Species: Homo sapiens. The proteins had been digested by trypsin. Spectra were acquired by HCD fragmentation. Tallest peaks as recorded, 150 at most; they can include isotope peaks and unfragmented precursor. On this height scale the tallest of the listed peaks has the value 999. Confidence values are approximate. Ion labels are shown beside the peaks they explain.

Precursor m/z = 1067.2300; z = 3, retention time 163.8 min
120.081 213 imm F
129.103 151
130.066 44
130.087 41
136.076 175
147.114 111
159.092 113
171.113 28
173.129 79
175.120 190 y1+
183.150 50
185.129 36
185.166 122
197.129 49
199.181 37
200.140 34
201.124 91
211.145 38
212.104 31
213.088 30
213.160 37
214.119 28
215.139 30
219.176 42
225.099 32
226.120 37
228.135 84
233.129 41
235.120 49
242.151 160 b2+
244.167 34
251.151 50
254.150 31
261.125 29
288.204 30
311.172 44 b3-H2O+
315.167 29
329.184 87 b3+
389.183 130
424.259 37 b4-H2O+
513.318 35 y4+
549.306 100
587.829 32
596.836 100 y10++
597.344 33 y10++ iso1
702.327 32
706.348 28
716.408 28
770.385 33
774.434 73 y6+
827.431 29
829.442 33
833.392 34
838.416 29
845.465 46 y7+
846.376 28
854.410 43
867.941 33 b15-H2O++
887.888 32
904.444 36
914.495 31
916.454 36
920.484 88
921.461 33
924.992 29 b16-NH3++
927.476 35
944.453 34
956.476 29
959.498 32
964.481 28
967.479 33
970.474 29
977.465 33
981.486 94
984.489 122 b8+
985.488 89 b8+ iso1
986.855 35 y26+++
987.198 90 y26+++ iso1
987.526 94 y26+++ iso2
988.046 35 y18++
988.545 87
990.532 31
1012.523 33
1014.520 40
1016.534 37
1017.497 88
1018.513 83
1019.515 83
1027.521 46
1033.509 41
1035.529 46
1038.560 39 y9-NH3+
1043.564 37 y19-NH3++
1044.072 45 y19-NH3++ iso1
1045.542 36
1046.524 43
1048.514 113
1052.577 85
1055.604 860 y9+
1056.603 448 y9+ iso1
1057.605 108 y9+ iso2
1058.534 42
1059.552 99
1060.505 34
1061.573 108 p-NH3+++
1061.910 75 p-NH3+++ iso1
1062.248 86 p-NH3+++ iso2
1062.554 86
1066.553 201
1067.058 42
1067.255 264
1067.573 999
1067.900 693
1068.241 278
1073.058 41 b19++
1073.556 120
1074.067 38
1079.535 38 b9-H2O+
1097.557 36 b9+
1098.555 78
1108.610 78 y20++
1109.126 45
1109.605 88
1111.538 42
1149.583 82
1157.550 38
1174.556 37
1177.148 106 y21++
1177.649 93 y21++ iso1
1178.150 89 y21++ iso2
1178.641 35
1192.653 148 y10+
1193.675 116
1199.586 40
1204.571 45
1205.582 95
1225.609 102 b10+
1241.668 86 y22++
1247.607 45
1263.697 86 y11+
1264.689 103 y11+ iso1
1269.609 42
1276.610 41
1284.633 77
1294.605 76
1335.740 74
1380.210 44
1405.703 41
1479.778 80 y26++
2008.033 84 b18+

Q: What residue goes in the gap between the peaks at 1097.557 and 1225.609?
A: Observed 128.052, residue mass 128.059, matched to glutamine (Q).

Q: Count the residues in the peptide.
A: The peptide is 28 residues long.

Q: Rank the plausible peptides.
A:
* LQSLFEEHLQGQLQTLAAHPIANFPLQR [probable]